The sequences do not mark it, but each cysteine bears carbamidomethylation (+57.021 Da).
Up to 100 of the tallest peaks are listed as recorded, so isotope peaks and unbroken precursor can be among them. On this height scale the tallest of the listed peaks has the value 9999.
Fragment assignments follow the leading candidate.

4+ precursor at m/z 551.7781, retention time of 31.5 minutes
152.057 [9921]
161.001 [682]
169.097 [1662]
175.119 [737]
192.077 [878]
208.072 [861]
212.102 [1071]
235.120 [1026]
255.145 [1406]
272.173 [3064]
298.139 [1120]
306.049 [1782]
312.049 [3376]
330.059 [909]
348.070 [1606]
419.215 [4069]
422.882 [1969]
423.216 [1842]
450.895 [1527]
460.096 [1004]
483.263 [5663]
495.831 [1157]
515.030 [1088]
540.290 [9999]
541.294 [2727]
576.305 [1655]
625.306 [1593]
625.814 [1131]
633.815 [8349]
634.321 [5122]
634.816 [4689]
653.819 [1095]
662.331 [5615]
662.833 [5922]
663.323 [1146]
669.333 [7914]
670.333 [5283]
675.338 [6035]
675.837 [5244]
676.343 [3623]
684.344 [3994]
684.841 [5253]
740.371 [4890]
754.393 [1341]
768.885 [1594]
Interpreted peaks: y1 +R (175.119), y2 +P (272.173), y4 +PN (483.263), y5 +G (540.290), y6 +E (669.333), y7 +A (740.371), y8 2+ +P (419.215), b11 2+ (576.305), b12 2+ +D (633.815), b12 3+ (422.882), b13 2+ +T (684.344), y2-NH3 (255.145), b12-NH3 2+ (625.306), b13-H2O 2+ (675.338), internal-PA (169.097), internal-PN (212.102), internal-PAE (298.139), b12 3+ iso1 (423.216), y5 iso1 (541.294), b12 2+ iso1 (634.321), b12 2+ iso2 (634.816), y6 iso1 (670.333), b13-H2O 2+ iso1 (675.837), b13-H2O 2+ iso2 (676.343), b13 2+ iso1 (684.841)
First choice: NRGVKPNRGGDDTPAEGPNPR [0.90]
Formula: C89H146N34O32; Calculated monoisotopic mass: 2203.0842 Da; Cleavages seen: 9 of 20; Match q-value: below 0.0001; Protein: Twin-arginine translocation pathway signal sequence domain protein (SPO1860, Q5LSA8); Protein positions: 445-465; Taxon: Ruegeria pomeroyi; Order not fixed by the main ion series: N1-D11, P18-N19

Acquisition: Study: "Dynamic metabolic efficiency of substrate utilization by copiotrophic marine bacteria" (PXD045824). The study covers Alteromonas macleodii and Ruegeria pomeroyi DSS-3. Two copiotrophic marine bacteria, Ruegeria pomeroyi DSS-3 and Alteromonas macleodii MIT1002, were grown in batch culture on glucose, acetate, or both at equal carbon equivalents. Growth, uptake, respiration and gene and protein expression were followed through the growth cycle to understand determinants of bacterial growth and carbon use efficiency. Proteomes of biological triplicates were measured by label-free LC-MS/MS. The sample: strain: DSS-3; material: cells; medium: glucose + acetate. Peptides were generated by digestion with trypsin. For these measurements the instrument was Orbitrap Fusion.